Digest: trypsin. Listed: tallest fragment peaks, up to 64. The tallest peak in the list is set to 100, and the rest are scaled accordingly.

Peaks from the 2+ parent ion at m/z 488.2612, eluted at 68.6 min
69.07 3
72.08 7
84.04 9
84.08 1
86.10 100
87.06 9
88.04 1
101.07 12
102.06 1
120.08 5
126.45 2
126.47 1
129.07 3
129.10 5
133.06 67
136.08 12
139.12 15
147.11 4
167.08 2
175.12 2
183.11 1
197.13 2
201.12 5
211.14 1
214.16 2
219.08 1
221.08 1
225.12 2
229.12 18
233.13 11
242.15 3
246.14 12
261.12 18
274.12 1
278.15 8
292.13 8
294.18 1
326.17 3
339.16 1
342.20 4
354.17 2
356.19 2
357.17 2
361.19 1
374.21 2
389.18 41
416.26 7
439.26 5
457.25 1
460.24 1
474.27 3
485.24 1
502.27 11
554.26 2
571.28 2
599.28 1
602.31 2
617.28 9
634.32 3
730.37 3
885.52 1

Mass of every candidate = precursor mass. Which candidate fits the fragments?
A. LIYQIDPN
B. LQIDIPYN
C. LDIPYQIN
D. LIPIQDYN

C
Matches (b and y ions) = 1 for A, 2 for B, 9 for C and 1 for D.

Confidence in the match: firm, 98%
Explained peaks: y1 at 133.06, y2 at 246.14, y3 at 374.21, y5 at 634.32, b2 at 229.12, b3 at 342.20, b4 at 439.26, b5 at 602.31, b6 at 730.37, y3-H2O at 356.19, y3-NH3 at 357.17, y5-NH3 at 617.28, a2 at 201.12, internal IP at 211.14, internal QI-CO at 214.16, internal PY-CO at 233.13, internal QI at 242.15, internal PY at 261.12, internal YQ at 292.13, internal DIP at 326.17, internal PYQ at 389.18, internal IPYQ at 502.27, Imm-Q-NH3 at 84.04, Imm-L/I at 86.10, Imm-N at 87.06, Imm-D at 88.04, Imm-Q at 101.07, Imm-Y at 136.08